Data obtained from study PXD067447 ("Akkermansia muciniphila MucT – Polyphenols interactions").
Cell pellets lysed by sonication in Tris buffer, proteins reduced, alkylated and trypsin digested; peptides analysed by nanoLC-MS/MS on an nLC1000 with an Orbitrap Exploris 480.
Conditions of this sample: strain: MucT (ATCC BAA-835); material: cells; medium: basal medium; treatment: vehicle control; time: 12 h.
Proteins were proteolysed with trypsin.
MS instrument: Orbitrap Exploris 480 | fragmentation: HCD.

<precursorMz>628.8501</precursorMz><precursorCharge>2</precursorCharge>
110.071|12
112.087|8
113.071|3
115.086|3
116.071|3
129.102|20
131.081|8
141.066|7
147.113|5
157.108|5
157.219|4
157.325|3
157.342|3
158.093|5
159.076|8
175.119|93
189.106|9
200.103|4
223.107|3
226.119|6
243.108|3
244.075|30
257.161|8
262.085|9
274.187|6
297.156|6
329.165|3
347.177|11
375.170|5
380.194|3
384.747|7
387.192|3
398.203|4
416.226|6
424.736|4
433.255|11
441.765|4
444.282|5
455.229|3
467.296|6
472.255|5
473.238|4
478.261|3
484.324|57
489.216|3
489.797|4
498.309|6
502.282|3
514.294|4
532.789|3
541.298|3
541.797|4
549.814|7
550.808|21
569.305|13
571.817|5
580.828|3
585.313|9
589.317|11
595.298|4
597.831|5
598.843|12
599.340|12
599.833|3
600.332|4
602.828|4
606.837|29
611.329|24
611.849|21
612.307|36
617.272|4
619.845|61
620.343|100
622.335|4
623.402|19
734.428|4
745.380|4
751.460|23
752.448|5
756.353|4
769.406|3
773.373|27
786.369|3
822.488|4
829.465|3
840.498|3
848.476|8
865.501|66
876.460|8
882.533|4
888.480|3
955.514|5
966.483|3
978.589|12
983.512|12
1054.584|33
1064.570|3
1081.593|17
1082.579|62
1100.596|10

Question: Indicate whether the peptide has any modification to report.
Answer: No modification to report.

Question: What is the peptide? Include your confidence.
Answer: GTCINQRPIVR
Assignment confidence: near certain

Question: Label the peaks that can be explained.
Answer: 112.087 -> imm R-17, 131.081 -> a2, 141.066 -> b2-18, 157.108 -> y1-18, 158.093 -> y1-17, 159.076 -> b2, 175.119 -> y1, 243.108 -> internal-NQ, 244.075 -> b3-18, 257.161 -> y2-17, 262.085 -> b3, 274.187 -> y2, 347.177 -> a4, 375.170 -> b4, 384.747 -> y6(2+), 387.192 -> b7(2+), 433.255 -> y7-17(2+), 441.765 -> y7(2+), 467.296 -> y4-17, 484.324 -> y4, 489.216 -> b5, 489.797 -> y8-17(2+), 498.309 -> y8(2+), 532.789 -> b10-18(2+), 541.298 -> y9-17(2+), 541.797 -> b10(2+), 549.814 -> y9(2+), 600.332 -> y10(2+), 617.272 -> b6, 619.845 -> precursor-18(2+), 620.343 -> precursor-17(2+), 623.402 -> y5-17, 745.380 -> a7, 751.460 -> y6-17, 756.353 -> b7-17, 773.373 -> b7, 865.501 -> y7-17, 882.533 -> y7, 955.514 -> a9, 966.483 -> b9-17, 978.589 -> y8-17, 983.512 -> b9, 1054.584 -> a10, 1064.570 -> b10-18, 1081.593 -> y9-17, 1082.579 -> b10